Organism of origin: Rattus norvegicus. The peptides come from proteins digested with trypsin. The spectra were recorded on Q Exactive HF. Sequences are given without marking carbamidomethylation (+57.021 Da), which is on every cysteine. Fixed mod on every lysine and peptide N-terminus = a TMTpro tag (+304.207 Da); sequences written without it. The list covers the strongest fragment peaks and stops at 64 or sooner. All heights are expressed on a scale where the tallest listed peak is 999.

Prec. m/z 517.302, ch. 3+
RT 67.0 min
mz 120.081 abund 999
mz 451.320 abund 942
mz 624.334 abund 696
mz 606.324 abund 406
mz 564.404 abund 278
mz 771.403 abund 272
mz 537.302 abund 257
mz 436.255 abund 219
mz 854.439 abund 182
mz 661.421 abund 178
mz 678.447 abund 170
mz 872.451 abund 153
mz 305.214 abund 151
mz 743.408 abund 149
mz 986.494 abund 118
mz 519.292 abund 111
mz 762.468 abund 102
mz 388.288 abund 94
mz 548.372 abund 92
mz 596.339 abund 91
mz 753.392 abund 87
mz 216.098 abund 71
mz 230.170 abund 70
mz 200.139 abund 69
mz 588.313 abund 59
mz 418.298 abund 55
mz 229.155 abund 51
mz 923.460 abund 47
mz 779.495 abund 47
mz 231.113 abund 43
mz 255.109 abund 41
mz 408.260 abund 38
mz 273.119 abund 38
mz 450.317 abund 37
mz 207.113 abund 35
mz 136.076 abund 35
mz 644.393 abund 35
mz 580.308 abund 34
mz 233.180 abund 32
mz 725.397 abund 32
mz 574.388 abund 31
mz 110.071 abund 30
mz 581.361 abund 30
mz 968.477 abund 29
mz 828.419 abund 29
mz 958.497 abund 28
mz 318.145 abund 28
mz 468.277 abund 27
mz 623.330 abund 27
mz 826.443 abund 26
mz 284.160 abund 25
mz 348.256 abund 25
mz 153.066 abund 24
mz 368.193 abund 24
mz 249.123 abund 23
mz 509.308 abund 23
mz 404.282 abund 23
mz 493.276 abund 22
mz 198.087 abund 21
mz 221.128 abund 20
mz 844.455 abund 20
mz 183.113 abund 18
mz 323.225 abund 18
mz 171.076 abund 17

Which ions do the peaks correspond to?
- imm. F, 120.081
- int. TN-H2O, 198.087
- int. TN, 216.098
- int. FT-CO, 221.128
- int. FT-H2O, 231.113
- int. FT, 249.123
- whole tag, 305.214
- a1, 408.260
- b1, 436.255
- y1, 451.320
- a2, 509.308
- b2-H2O, 519.292
- b2, 537.302
- y2, 564.404
- a3, 596.339
- b3-H2O, 606.324
- b3, 624.334
- y3-NH3, 661.421
- y3, 678.447
- a4, 743.408
- b4-H2O, 753.392
- y4-NH3, 762.468
- b4, 771.403
- y4, 779.495
- a5, 844.455
- b5-H2O, 854.439
- b5, 872.451
- a6, 958.497
- b6-H2O, 968.477
- b6, 986.494

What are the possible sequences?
{"MTSFTNLK": "99%"}

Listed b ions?
b1, b2, b3, b4, b5 and b6.

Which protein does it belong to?
small monomeric GTPase (Rab33a, D3ZCU8), residues 122 to 129.

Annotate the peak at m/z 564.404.
The peak at m/z 564.404 is the ion y2, which here means the last 2 residues (LK), charge 1+.